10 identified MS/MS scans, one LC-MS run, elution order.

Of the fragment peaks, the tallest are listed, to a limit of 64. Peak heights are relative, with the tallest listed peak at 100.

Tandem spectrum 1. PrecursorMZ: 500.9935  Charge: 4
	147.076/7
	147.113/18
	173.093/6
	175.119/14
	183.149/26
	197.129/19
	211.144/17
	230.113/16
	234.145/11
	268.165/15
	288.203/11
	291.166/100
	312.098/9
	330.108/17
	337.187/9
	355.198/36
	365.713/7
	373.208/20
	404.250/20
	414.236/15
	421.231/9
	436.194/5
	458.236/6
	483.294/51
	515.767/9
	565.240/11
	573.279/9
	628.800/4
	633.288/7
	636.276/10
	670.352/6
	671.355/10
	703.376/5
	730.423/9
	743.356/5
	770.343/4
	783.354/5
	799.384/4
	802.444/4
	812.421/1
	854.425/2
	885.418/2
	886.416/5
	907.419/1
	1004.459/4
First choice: SSTQLHELTPHHQSGGER, highly likely
Interpreted peaks: 147.076 [a2], 175.119 [y1], 633.288 [y6], 770.343 [y7], 783.354 [b7], 799.384 [y14^2+], 854.425 [y15-18^2+], 907.419 [y8], 1004.459 [y9]

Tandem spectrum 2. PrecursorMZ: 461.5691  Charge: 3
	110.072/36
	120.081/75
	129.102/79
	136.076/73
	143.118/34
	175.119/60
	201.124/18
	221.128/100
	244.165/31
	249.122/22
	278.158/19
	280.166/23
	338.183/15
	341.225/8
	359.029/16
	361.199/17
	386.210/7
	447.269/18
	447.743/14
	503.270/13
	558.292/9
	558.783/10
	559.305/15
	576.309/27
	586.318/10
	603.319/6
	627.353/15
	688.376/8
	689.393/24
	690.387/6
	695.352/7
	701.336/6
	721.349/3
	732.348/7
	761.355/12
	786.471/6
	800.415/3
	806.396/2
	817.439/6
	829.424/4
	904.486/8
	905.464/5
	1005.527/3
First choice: TFETSQLESGKR, almost certain
Interpreted peaks: 120.081 [imm(F)], 175.119 [y1], 221.128 [a2], 249.122 [b2], 447.269 [y4], 503.270 [y9^2+], 558.292 [y5-18], 558.783 [y10-18^2+], 576.309 [y5], 689.393 [y6], 800.415 [y7-17], 817.439 [y7], 904.486 [y8], 1005.527 [y9]

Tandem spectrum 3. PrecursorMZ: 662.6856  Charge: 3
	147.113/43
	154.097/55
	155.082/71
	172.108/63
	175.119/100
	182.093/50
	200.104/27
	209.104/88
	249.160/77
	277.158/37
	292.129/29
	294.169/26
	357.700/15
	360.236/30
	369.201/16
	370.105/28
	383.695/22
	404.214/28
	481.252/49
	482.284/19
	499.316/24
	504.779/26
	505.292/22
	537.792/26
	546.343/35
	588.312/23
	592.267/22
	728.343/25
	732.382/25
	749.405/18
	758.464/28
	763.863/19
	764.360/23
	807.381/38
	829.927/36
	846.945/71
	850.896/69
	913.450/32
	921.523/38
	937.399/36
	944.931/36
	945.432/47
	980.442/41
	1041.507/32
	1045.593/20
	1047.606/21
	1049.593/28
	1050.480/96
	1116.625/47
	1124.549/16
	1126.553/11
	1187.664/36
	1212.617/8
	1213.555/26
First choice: HRGPGLASGQLYSYPARR, highly likely
Interpreted peaks: 175.119 [y1], 294.169 [b2], 481.252 [b10^2+], 482.284 [y4-17], 499.316 [y4], 537.792 [b11^2+], 732.382 [y6-17], 749.405 [y6], 846.945 [y16^2+]

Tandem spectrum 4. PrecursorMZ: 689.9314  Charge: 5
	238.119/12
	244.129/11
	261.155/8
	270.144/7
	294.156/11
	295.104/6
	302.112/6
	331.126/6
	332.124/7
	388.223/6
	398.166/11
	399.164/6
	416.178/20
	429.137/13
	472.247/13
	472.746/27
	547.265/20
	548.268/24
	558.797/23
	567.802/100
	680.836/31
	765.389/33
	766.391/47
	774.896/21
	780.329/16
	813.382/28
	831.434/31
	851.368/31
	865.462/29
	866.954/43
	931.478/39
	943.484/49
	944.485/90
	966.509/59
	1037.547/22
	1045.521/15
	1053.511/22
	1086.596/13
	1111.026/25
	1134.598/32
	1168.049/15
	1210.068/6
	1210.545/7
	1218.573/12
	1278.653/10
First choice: ANGNARPETVTNDDEEALDEETKRRDQMIK, highly likely
Interpreted peaks: 331.126 [internal TND], 774.896 [y12^2+], 831.434 [y13^2+], 866.954 [y14^2+], 931.478 [y15^2+], 1053.511 [y17^2+], 1111.026 [y18^2+], 1168.049 [y19^2+], 1210.068 [y20-17^2+], 1218.573 [y20^2+]

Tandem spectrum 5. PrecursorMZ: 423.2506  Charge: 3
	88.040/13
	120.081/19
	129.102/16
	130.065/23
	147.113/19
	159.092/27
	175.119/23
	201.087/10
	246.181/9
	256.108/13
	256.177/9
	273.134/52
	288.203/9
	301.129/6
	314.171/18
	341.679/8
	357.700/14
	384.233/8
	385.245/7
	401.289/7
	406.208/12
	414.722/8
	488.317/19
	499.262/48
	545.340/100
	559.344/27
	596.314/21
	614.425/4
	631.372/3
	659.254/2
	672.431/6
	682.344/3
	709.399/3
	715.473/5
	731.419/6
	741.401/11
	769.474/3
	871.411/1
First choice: RVQDPLAELVK, almost certain
Interpreted peaks: 88.040 [imm(D)], 120.081 [b2-17^2+], 129.102 [y1-18], 147.113 [y1], 246.181 [y2], 256.177 [b2], 314.171 [internal LAE], 384.233 [b3], 385.245 [y7^2+], 499.262 [b4], 559.344 [y5], 596.314 [b5], 672.431 [y6], 709.399 [b6], 769.474 [y7]
Likely interfering peptide: NWGSLLR/2 at m/z 423.23, with 175.119 [y1], 288.203 [y2], 301.129 [b2], 401.289 [y3], 488.317 [y4], 545.340 [y5], 731.419 [y6]

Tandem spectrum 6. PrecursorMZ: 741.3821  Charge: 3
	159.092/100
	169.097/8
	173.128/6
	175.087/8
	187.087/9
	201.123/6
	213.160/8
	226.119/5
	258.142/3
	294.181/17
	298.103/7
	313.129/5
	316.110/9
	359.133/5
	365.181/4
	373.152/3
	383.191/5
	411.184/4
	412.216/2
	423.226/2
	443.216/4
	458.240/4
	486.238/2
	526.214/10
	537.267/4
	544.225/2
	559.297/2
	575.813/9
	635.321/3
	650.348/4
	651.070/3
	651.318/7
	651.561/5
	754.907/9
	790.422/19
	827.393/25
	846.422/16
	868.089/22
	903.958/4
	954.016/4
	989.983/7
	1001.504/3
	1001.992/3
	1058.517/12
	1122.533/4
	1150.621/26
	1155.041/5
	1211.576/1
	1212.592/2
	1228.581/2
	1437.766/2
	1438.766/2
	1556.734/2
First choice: EGEIDVAASSIPELERHIEK, highly likely
Interpreted peaks: 258.142 [y2-18], 298.103 [b3-18], 316.110 [b3], 411.184 [b4-18], 526.214 [b5-18], 544.225 [b5], 575.813 [y9^2+], 754.907 [y13^2+], 790.422 [y14^2+], 954.016 [y17^2+], 1150.621 [y9], 1437.766 [y12], 1438.766 [y12 M+1]

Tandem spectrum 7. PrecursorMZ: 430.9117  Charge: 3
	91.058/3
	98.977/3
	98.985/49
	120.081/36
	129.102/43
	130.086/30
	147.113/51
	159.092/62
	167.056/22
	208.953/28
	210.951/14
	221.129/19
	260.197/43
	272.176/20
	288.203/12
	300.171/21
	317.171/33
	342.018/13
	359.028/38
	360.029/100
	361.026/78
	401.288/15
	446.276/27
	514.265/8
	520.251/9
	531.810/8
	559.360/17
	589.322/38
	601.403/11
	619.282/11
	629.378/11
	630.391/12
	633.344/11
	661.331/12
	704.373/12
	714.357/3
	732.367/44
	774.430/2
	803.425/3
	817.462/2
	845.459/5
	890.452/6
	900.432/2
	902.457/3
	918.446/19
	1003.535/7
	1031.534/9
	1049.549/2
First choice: IDREFALWLK, almost certain
Interpreted peaks: 120.081 [imm(F)], 129.102 [y1-18], 130.086 [y1-17], 147.113 [y1], 159.092 [imm(W)], 260.197 [y2], 446.276 [y3], 514.265 [b4], 531.810 [y8^2+], 559.360 [y4], 589.322 [y9^2+], 630.391 [y5], 661.331 [b5], 704.373 [a6], 714.357 [b6-18], 732.367 [b6], 817.462 [a7], 845.459 [b7], 1003.535 [a8], 1031.534 [b8]

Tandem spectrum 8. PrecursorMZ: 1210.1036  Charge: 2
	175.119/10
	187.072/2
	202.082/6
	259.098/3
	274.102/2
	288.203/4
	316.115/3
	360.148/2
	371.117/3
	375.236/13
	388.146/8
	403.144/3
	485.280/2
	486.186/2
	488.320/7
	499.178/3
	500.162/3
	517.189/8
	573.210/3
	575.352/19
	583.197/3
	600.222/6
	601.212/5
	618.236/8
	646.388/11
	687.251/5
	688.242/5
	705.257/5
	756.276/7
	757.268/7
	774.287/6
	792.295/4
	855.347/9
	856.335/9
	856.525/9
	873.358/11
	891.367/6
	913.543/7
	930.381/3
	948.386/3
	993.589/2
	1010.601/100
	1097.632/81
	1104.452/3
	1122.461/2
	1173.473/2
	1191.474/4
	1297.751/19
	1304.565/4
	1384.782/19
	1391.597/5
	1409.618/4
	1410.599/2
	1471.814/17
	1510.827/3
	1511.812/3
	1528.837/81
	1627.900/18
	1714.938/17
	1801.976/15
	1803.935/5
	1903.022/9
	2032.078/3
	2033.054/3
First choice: NSGEETSSVGSSSISPGPLASLSLR, almost certain
Interpreted peaks: 175.119 [y1], 187.072 [internal GE], 202.082 [b2], 274.102 [internal SGE], 288.203 [y2], 316.115 [internal GEE], 371.117 [b4-17], 375.236 [y3], 388.146 [b4], 403.144 [internal SGEE], 488.320 [y4], 499.178 [b5-18], 500.162 [b5-17], 517.189 [b5], 575.352 [y5], 600.222 [b6-18], 601.212 [b6-17], 618.236 [b6], 646.388 [y6], 687.251 [b7-18], 688.242 [b7-17], 774.287 [b8-18], 792.295 [b8], 856.525 [y8], 873.358 [b9-18], 891.367 [b9], 913.543 [y9], 930.381 [b10-18], 948.386 [b10], 1010.601 [y10], 1097.632 [y11], 1104.452 [b12-18], 1122.461 [b12], 1191.474 [b13-18], 1297.751 [y13], 1304.565 [b14-18], 1384.782 [y14], 1391.597 [b15-18], 1409.618 [b15], 1471.814 [y15], 1510.827 [y16-18], 1511.812 [y16-17], 1528.837 [y16], 1627.900 [y17], 1714.938 [y18], 1801.976 [y19], 1903.022 [y20], 2032.078 [y21]

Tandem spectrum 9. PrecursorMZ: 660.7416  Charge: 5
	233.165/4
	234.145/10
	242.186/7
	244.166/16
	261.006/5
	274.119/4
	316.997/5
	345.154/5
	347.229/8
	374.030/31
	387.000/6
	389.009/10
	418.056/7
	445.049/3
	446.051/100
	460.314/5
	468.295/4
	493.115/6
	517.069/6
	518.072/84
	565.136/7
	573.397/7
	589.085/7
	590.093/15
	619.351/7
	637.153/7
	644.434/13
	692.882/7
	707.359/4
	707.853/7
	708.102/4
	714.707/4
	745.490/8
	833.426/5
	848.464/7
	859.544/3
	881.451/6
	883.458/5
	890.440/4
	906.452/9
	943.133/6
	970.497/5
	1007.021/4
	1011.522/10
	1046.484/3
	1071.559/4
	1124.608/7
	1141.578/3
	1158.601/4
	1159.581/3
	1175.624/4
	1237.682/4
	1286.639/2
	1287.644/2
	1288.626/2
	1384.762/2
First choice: LKDVQSMDELKDVYNHFLLYYGRDIPK, highly likely
Interpreted peaks: 242.186 [b2], 244.166 [y2], 619.351 [y10^2+], 692.882 [y11^2+], 833.426 [y20^3+], 848.464 [y7], 1007.021 [y16^2+], 1011.522 [y8], 1046.484 [b9], 1124.608 [y9], 1159.581 [b10], 1237.682 [y10], 1287.644 [b11], 1384.762 [y11]

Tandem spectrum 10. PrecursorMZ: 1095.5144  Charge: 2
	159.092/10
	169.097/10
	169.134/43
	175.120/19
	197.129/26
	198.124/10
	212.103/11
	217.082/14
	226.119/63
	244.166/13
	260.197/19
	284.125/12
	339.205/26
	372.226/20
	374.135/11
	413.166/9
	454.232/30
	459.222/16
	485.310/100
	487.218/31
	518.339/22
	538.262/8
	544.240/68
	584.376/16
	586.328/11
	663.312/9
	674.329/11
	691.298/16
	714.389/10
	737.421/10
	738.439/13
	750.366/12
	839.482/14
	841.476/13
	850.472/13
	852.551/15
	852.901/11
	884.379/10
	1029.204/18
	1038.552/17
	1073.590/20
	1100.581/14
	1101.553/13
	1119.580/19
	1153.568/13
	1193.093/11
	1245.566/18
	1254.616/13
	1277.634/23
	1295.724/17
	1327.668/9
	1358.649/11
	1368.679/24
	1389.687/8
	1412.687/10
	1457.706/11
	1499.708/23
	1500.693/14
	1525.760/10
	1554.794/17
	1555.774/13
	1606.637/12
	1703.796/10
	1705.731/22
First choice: [Gln->pyro-Glu]-QDFLGFMNTDSTHEVPQLK, almost certain
Interpreted peaks: 260.197 [y2], 339.205 [internal PQL], 374.135 [b3], 454.232 [internal EVPQ], 459.222 [a4], 485.310 [y4], 487.218 [b4], 544.240 [b5], 584.376 [y5], 663.312 [a6], 691.298 [b6], 750.366 [y13^2+], 850.472 [y7], 1038.552 [y9], 1153.568 [y10], 1254.616 [y11], 1368.679 [y12], 1499.708 [y13], 1606.637 [b14], 1703.796 [y15], 1705.731 [b15]

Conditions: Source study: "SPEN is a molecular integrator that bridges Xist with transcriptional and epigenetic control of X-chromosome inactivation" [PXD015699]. This one is from Mus musculus. Recorded for this sample: material: nuclear extract; extract: GFP-trap immunoprecipitate. The digesting enzyme was trypsin. Peptides were fragmented with HCD and the spectra were recorded on Q Exactive HF-X.